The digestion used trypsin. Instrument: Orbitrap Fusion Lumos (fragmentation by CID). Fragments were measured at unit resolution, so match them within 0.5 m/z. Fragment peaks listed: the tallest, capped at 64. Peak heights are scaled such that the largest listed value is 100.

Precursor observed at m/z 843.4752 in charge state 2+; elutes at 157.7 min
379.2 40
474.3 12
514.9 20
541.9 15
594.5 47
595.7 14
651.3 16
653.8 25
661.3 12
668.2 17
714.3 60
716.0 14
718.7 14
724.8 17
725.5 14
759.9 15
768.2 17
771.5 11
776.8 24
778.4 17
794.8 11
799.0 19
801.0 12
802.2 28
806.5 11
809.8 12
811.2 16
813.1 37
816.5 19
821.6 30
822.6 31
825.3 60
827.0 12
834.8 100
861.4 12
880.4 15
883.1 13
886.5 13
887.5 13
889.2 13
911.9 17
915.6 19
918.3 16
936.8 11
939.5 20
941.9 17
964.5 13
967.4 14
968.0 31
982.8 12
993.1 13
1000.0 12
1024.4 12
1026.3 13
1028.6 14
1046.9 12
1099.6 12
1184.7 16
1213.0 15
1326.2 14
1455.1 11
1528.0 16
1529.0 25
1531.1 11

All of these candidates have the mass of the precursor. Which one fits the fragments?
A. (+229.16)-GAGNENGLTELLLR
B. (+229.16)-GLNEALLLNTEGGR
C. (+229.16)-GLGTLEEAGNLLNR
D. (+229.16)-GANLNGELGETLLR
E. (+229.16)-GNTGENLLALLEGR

E - (+229.16)-GNTGENLLALLEGR. Matched b and y fragment ions: 2 for A, 3 for B, 3 for C, 2 for D and 10 for E.

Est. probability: 99%
Peaks accounted for: y7 771.5, y11 1184.7, b6 802.2, b7 915.6, b8 1028.6, b9 1099.6, y4 or a3 474.3, precursor-H2O++ 834.8